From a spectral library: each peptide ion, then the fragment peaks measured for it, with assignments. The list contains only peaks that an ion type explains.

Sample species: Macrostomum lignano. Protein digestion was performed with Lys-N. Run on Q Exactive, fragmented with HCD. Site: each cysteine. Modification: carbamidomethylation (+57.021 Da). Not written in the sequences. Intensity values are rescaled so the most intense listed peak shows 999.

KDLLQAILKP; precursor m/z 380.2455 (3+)
101.072 615 Imm-Q
101.108 84 a1
116.071 281 y1
226.119 192 b2-H2O
227.103 89 b2-NH3
235.671 69 y4(2+)
244.129 588 b2
244.166 473 y2
298.213 98 int(AIL)
299.682 57 b5(2+)
313.187 76 int(LQA)
339.203 261 b3-H2O
340.187 76 b3-NH3
357.214 999 b3
357.250 215 y3
442.303 153 a4
452.287 103 b4-H2O
470.298 554 b4
470.334 102 y4
541.372 139 y5
581.330 64 b5-NH3
598.357 101 b5
669.394 108 b6
Estimated confidence: 99%

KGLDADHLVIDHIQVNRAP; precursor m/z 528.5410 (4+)
110.072 999 Imm-H
116.071 77 y1
143.118 122 int(GL-CO)
171.113 46 int(GL)
185.165 66 int(LV-CO)
213.160 48 int(LV)
223.156 52 int(HL-CO)
225.099 67 int(DH-CO)
242.150 36 int(IQ)
251.151 54 int(HL)
253.094 76 int(DH)
286.140 43 int(GLD)
360.670 63 b7-NH3(2+)
366.178 74 int(DHL)
369.183 89 b7(2+)
425.725 56 b8(2+)
457.252 96 y4
465.246 40 int(DHLV)
467.767 59 y8(2+)
475.259 43 b9(2+)
525.279 35 y9(2+)
556.321 208 y5
581.822 50 y10(2+)
583.273 56 b6-NH3
589.316 49 b11(2+)
600.300 107 b6
631.356 77 y11(2+)
661.686 44 y18(3+)
667.354 88 y6-NH3
684.380 398 y6
687.898 43 y12(2+)
737.359 84 b7
797.465 139 y7
934.520 45 y8
Estimated confidence: 99%

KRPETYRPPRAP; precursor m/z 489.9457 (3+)
112.088 202 Imm-R-NH3
116.071 596 y1
136.076 305 Imm-Y
187.108 168 y2
268.177 350 b2-NH3
269.161 190 y5(2+)
285.204 213 b2
440.263 234 y4
447.247 105 y11(3+)
457.747 100 b7-NH3(2+)
466.260 276 b7(2+)
470.264 162 y8-H2O(2+)
479.267 342 y8(2+)
484.270 490 precursor-NH3(3+)
511.300 140 b4
537.315 807 y5
543.789 102 y9(2+)
592.315 999 y10(2+)
632.850 152 b10-NH3(2+)
661.853 94 y11-NH3(2+)
668.367 116 b11-NH3(2+)
Estimated confidence: 99%

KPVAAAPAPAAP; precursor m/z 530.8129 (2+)
116.071 999 y1
169.098 257 y2-H2O
169.134 39 int(PV-CO)
187.108 274 y2
197.129 47 int(PV)
226.156 61 b2
240.135 217 y3-H2O
318.198 67 b7(2+)
337.188 40 y4-H2O
339.203 48 int(PVAA)
353.717 83 b8(2+)
402.243 158 b9(2+)
408.225 43 int(PAPAA)
410.240 56 int(PVAAA)
467.298 59 b5
538.336 216 b6
635.389 48 b7
706.426 505 b8
874.517 124 b10
945.554 106 b11
Estimated confidence: 99%